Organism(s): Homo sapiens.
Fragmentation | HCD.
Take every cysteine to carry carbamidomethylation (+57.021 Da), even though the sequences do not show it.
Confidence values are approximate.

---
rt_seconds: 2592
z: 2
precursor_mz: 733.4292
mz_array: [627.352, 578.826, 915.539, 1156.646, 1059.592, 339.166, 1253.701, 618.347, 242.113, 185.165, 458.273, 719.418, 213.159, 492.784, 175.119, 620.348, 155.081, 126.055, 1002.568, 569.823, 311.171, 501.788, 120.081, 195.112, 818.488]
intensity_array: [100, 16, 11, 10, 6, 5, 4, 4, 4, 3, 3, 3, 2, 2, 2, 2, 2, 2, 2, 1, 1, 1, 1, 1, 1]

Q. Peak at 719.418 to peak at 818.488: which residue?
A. A residue mass of 99.068, that of valine (V), matches the observed gap of 99.070.

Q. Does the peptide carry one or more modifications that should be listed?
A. Negative.

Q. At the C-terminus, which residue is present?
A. Arginine (R)

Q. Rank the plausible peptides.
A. LVPPGSPVVNALFR (almost certain, 99%)

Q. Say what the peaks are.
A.
175.119: y1
620.348: y5
719.418: y6
818.488: y7
915.539: y8
458.273: y8++
1002.568: y9
501.788: y9++
1059.592: y10
1156.646: y11
578.826: y11++
1253.701: y12
627.352: y12++
213.159: b2
492.784: y9-H2O++
569.823: y11-H2O++
618.347: y12-H2O++
185.165: a2
155.081: int(PG)
195.112: int(PP)
242.113: int(PGS)
339.166: int(PPGS)
120.081: immonium F

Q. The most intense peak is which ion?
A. m/z 627.352 is assigned as y12++, that is, the last 12 residues (PPGSPVVNALFR), charge 2+.

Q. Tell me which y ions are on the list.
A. y1, y5, y6, y7, y8, y9, y10, y11 and y12.

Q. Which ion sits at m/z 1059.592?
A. That peak, m/z 1059.592, is y10: the last 10 residues (GSPVVNALFR), charge 1+.

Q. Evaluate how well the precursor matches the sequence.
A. Taking 733.4299 as the calculated m/z, the error equals -1.0 ppm.